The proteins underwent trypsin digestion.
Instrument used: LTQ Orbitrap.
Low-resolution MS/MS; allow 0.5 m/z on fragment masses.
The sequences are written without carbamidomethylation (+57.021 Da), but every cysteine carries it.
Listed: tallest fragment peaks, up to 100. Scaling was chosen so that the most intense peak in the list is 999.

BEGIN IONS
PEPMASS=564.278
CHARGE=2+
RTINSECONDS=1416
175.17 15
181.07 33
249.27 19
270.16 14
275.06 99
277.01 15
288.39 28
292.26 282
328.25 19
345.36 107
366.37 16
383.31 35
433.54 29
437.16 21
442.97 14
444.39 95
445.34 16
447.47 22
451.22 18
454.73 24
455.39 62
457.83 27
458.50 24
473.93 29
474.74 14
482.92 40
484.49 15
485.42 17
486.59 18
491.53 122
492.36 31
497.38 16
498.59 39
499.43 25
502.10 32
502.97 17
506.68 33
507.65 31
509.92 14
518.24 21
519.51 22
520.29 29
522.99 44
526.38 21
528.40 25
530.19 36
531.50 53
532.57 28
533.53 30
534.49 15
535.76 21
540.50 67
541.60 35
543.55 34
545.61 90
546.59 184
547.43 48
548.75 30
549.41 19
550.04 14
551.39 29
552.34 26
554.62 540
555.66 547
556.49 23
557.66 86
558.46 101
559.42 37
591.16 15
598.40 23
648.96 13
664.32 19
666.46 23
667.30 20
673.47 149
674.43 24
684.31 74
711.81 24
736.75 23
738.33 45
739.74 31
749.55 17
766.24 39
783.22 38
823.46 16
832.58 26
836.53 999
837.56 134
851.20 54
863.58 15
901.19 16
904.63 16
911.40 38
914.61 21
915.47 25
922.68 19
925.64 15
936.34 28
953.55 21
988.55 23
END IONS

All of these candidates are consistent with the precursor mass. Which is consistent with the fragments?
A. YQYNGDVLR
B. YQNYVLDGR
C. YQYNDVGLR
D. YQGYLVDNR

(C)

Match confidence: very strong
Ions assigned: 288.39 y2 +LR; 345.36 y3 +G; 444.39 y4 +V; 673.47 y6 +ND; 836.53 y7 +Y; 292.26 b2 +YQ; 455.39 b3 +Y; 684.31 b5 +ND; 953.55 b8 +VGL; 275.06 b2-NH3; 551.39 b4-H2O; 555.66 prec-H2O^2; 445.34 y4 iso1; 674.43 y6 iso1; 837.56 y7 iso1